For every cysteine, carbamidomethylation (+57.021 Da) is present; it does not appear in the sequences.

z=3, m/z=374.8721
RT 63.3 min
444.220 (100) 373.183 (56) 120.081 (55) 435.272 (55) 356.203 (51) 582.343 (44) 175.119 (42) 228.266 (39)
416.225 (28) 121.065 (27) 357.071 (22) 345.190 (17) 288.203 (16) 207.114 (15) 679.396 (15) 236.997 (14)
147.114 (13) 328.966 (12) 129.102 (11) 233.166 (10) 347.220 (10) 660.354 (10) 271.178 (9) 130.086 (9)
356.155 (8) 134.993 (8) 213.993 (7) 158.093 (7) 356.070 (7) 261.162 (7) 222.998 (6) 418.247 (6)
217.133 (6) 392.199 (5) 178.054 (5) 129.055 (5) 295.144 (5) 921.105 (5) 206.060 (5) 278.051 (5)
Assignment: RSEAPFFIR
Estimated confidence: 90%
Competing matches: none found
Elemental formula: C52H79N15O13; Bond coverage: 6 of 8; Source protein: Replicase polyprotein 1a (DBV15_04073, A0A4S2KG74); Observed mass: 1121.594 Da; Stretches of unproven order: R1-E3
What each peak is:
444.220 (100)(b4) 373.183 (56)(b3) 120.081 (55)(Imm-F) 435.272 (55)(y3) 356.203 (51)(unassigned) 582.343 (44)(y4) 175.119 (42)(y1) 228.266 (39)(unassigned)
416.225 (28)(a4) 121.065 (27)(unassigned) 357.071 (22)(unassigned) 345.190 (17)(a3) 288.203 (16)(y2) 207.114 (15)(unassigned) 679.396 (15)(y5) 236.997 (14)(unassigned)
147.114 (13)(unassigned) 328.966 (12)(unassigned) 129.102 (11)(unassigned) 233.166 (10)(FI-CO internal) 347.220 (10)(unassigned) 660.354 (10)(unassigned) 271.178 (9)(y2-NH3) 130.086 (9)(unassigned)
356.155 (8)(b3-NH3) 134.993 (8)(unassigned) 213.993 (7)(unassigned) 158.093 (7)(y1-NH3) 356.070 (7)(unassigned) 261.162 (7)(FI internal) 222.998 (6)(unassigned) 418.247 (6)(y3-NH3)
217.133 (6)(unassigned) 392.199 (5)(PFF internal) 178.054 (5)(unassigned) 129.055 (5)(unassigned) 295.144 (5)(FF internal) 921.105 (5)(unassigned) 206.060 (5)(unassigned) 278.051 (5)(unassigned)

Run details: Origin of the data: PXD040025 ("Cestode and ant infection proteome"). Material from Temnothorax nylanderi was analysed. Peptides were generated by digestion with trypsin. How were the spectra acquired? On Q Exactive HF, using HCD.